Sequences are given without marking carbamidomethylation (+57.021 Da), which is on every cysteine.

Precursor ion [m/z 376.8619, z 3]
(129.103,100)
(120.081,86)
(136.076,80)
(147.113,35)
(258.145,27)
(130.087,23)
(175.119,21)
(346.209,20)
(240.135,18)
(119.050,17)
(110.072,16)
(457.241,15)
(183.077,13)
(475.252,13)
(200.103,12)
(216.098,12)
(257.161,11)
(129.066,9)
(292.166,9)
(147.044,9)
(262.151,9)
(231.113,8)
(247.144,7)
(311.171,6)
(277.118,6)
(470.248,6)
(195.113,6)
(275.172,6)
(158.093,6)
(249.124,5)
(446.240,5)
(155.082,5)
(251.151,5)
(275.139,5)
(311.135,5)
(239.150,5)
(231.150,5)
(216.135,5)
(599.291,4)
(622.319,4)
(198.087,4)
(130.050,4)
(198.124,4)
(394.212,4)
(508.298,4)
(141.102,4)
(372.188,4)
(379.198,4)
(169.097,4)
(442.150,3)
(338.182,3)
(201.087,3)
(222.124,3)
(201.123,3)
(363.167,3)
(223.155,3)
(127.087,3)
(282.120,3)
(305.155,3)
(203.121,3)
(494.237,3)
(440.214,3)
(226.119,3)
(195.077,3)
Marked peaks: {"120.081": "immonium F", "129.103": "y1-H2O", "130.087": "y1-NH3", "136.076": "immonium Y", "147.113": "y1", "183.077": "internal EA-H2O", "198.087": "internal SQ-H2O", "198.124": "internal KS-H2O", "200.103": "internal AQ", "201.087": "internal EA", "216.098": "internal SQ", "216.135": "internal KS", "249.124": "internal FE-CO", "257.161": "y2-H2O", "258.145": "y2-NH3", "275.139": "b2-NH3", "275.172": "y2", "277.118": "internal FE", "292.166": "b2", "346.209": "y3", "363.167": "internal SQF", "379.198": "b3", "457.241": "y4-H2O", "475.252": "y4", "622.319": "y5"}
Likeliest peptide: YKSQFEAQK, very high
PTMs: none
Chemical formula: C51H77N13O16
Calculated mass: 1127.5611 Da
Explained intensity: 68%
Cleavages seen: 7 of 8
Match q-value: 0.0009
From protein: Isocitrate dehydrogenase [NADP] cytoplasmic (Idh1, O88844)
Location: 235-243
Taxon: Mus musculus
Precursor neutral mass: 1127.564 Da

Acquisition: Sample source (organism): Mus musculus. Proteomic comparison of isolated lung alveolar type 2 cells from postnatal day 21 mice. Mice carry the surfactant protein C I73T knock-in mutation, with or without AT2-specific Emc3 deletion, and are compared with controls. The aim is to see how Emc3 loss changes the proteome altered by the mutation. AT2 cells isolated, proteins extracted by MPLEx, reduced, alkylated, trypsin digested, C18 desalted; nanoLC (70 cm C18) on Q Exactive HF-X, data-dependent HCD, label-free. Experimental condition: strain: C57BL/6J; material: isolated lung alveolar type 2 cells; genotype: Sftpc I73T knock-in (I73T/CreERT). The protease here was trypsin. Fragmentation mode: HCD.